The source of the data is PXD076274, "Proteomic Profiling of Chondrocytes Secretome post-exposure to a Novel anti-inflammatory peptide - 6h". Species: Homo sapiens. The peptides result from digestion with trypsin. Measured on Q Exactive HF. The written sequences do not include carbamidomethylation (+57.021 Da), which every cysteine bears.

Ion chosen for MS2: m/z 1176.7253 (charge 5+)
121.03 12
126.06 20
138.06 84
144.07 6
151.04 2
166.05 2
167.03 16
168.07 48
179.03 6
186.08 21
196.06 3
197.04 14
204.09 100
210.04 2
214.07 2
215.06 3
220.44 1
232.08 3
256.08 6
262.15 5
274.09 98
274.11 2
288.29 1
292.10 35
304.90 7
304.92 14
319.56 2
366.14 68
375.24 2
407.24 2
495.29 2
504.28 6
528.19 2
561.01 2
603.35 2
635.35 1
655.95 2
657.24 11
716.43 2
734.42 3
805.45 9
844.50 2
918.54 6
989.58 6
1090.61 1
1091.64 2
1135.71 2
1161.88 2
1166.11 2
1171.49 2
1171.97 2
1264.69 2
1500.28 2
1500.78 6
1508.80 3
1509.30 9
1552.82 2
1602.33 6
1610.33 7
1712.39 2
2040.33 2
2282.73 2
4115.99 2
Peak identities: 138.06 (oxonium HexNAc fragment) | 144.07 (oxonium HexNAc fragment) | 168.07 (oxonium HexNAc-2H2O) | 186.08 (oxonium HexNAc-H2O) | 204.09 (oxonium HexNAc) | 262.15 (y2) | 274.09 (oxonium NeuAc-H2O) | 292.10 (oxonium NeuAc) | 366.14 (oxonium HexHexNAc) | 375.24 (y3) | 407.24 (b4) | 495.29 (b10^2) | 504.28 (y4) | 528.19 (oxonium Hex2HexNAc) | 603.35 (y5) | 635.35 (b6) | 657.24 (oxonium HexHexNAcNeuAc) | 716.43 (y6) | 734.42 (b7) | 805.45 (b8) | 918.54 (b9) | 989.58 (b10) | 1090.61 (b11) | 1264.69 (y11) | 1508.80 (Y0^2) | 1509.30 (Y0^2 isotope) | 1610.33 (Y1^2)
Ranked matches:
1. VVHAVEVALATFNAESN[Glycan:HexNAc5Hex6NeuAc3]GSYLQLVEISR selected as M+2	90%
PTMs: an N-glycan of composition HexNAc5Hex6NeuAc3 on N17; Elemental formula: C243H390N44O122; Protein match: Alpha-2-HS-glycoprotein (AHSG, P12763); Location: 160-187; Taxon: Bos taurus; Observed mass: 5878.590 Da (M+2 peak)